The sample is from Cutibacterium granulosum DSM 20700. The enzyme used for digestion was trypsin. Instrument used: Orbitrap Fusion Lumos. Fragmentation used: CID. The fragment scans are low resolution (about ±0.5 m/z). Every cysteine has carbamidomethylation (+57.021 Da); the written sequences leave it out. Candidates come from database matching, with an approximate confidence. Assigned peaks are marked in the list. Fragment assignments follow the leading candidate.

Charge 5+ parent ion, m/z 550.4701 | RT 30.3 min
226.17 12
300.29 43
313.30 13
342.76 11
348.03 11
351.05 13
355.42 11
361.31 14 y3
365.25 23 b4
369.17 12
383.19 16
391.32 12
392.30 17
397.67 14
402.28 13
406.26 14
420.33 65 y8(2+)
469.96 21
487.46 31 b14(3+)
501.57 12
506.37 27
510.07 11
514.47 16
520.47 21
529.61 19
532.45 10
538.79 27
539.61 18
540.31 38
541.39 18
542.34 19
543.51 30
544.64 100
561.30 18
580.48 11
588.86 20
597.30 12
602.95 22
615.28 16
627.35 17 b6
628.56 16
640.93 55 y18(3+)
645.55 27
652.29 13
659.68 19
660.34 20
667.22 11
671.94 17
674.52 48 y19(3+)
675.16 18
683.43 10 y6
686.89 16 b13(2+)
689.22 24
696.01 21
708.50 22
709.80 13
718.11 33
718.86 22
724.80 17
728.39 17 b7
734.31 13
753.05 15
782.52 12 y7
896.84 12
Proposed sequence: IGGHYVTTGYN[Deamidated]HASSYTVGVGQHVSR
ID confidence: 0.70
Next best: IGGHYVTTGYNHASSYTVGVGQ[Deamidated]HVSR (confidence 0.05); something unlisted (confidence 0.25)
Too few site-determining ions to place the modification firmly.
Observed mass: 2747.314 Da